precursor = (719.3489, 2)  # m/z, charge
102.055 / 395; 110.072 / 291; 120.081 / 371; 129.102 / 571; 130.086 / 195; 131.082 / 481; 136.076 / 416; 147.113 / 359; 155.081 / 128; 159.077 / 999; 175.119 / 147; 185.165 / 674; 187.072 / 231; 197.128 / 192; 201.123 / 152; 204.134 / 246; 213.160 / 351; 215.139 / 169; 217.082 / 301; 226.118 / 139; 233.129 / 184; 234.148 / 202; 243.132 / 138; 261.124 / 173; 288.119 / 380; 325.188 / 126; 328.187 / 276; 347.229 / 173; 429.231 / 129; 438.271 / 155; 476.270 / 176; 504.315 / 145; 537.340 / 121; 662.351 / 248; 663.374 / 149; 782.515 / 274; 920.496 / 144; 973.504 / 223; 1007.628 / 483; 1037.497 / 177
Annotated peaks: immonium E 102.055, y1-H2O+ 129.102, y1-NH3+ 130.086, a2+ 131.082, y1+ 147.113, b2+ 159.077, y2+ 234.148, b3+ 288.119, y3+ 347.229, y4+ 476.270, y5+ 662.351, y8-CH4SO+ 973.504, y8+ 1037.497
Sequences that fit:
1. SAEIDM(+15.99)IWEISK, 99%
Mods: oxidation on M6
Precursor error: -1.7 ppm
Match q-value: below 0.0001
Taxon: Danio rerio
Residues whose order the peaks leave open: S1-A2, D5-I7
Probably mixed in: VLDTPGAPLNLVVK, charge 2, m/z 718.43; its peaks: b2+ 213.160, b3+ 328.187, b4+ 429.231, y7+ 782.515, y10+ 1007.628

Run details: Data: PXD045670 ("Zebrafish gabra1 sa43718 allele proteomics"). Source species: Danio rerio. Sample conditions: material: whole brain homogenate. Enzyme used for proteolysis: trypsin. The mass spectrometer used for acquisition was Q Exactive.